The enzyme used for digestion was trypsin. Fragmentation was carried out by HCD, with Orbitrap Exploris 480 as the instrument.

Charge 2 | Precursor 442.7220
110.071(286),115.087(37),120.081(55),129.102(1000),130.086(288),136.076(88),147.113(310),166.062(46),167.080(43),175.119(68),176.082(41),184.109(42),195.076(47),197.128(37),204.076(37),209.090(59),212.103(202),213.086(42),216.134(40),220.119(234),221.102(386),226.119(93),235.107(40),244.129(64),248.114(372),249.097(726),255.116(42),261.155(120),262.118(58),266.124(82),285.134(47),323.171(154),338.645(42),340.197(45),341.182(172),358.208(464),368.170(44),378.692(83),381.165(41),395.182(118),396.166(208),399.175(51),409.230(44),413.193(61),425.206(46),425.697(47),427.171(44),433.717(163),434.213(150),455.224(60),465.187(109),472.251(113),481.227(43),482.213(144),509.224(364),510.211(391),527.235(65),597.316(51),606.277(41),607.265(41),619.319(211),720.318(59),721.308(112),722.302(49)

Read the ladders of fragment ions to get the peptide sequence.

From precursor m/z 442.7220 and charge 2+, the neutral mass comes to 883.429 Da.

The y ladder begins at 19.018 (water plus a proton) and is read from the C-terminus:
y1 147.113: +128.095 = K
y2 261.155: +114.042 = N
y3 358.208: +97.053 = P
y4 472.251: +114.043 = N
y5 619.319: +147.068 = F
MH+ minus the last y ion: 265.12 = perhaps H + Q (order unknown)

b-ion ladder, read starting at the N-terminus, from a single proton (1.007):
b2 266.124: +265.117 = perhaps H + Q (order unknown)
b3 413.193: +147.069 = F
b4 527.235: +114.042 = N
Remaining mass between the last b ion and MH+ - H2O: 339.19 = a stretch of undetermined residues

From these steps alone: [265.117 Da]FNPNK.

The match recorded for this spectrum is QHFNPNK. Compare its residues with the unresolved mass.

Gap 265.117 -> QH (265.117)
Its calculated mass is 883.430 Da, and the precursor gives 883.429.

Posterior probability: 99%
Fragment matches: 110.071 immonium H; 120.081 immonium F; 129.102 y1-H2O; 130.086 y1-NH3; 147.113 y1; 184.109 internal-NP-CO; 212.103 internal-NP; 244.129 y2-NH3; 248.114 b2-H2O; 249.097 b2-NH3; 255.116 b4-H2O++; 261.155 y2; 262.118 internal-FN; 266.124 b2; 285.134 internal-HF; 340.197 y3-H2O; 341.182 y3-NH3; 358.208 y3; 378.692 y6++; 395.182 b3-H2O; 396.166 b3-NH3; 399.175 internal-HFN; 413.193 b3; 433.717 p-H2O++; 434.213 p-NH3++; 455.224 y4-NH3; 472.251 y4; 509.224 b4-H2O; 510.211 b4-NH3; 527.235 b4; 606.277 b5-H2O; 607.265 b5-NH3; 619.319 y5; 720.318 b6-H2O; 721.308 b6-NH3